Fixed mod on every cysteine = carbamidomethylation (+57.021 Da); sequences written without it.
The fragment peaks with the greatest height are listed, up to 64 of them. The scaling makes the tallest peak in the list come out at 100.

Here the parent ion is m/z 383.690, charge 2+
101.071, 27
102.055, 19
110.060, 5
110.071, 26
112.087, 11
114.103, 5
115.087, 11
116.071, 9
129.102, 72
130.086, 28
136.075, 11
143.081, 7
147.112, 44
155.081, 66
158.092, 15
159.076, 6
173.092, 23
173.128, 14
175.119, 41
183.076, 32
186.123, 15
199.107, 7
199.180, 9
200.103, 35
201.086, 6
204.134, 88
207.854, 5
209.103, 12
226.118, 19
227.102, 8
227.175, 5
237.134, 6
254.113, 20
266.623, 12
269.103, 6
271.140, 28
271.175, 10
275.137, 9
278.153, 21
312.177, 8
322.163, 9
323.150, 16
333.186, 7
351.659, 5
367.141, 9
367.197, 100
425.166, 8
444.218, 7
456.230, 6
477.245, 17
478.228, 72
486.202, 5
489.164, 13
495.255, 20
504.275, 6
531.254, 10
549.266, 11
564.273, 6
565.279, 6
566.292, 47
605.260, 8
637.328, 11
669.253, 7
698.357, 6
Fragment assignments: 367.197 = y3 | 204.134 = y2 | 478.228 = y4-NH3 | 129.102 = y1-H2O | 566.292 = y5 | 147.112 = y1 | 200.103 = int AQ | 183.076 = b2-H2O | 130.086 = y1-NH3 | 271.140 = int AAQ | 101.071 = imm Q | 173.092 = a2 | 495.255 = y4 | 254.113 = b3-H2O | 102.055 = a1 | 477.245 = y4-H2O | 186.123 = y2-H2O | 115.087 = int AA-CO | 549.266 = y5-NH3 | 136.075 = imm Y | 637.328 = y6 | 275.137 = y5-NH3^2 | 143.081 = int AA | 201.086 = b2
Shortlist: {"EAAQYGK": "near certain"}
Monoisotopic mass: 765.3657 Da
Matched intensity: 62%
Bonds covered: 6 of 6
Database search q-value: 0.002
Protein match: Thioredoxin reductase 1, cytoplasmic (TXNRD1, Q16881)
Residues: 180-186
Protein's organism: Homo sapiens
Stretches of unproven order: none

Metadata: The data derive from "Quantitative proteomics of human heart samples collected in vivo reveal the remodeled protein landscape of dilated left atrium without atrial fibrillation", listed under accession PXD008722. Species: Homo sapiens. The sample: material: right atrium biopsy; clinical group: mitral valve regurgitation; fraction: 3. The protease here was trypsin. The instrument in this experiment was Q Exactive; ions were fragmented by HCD.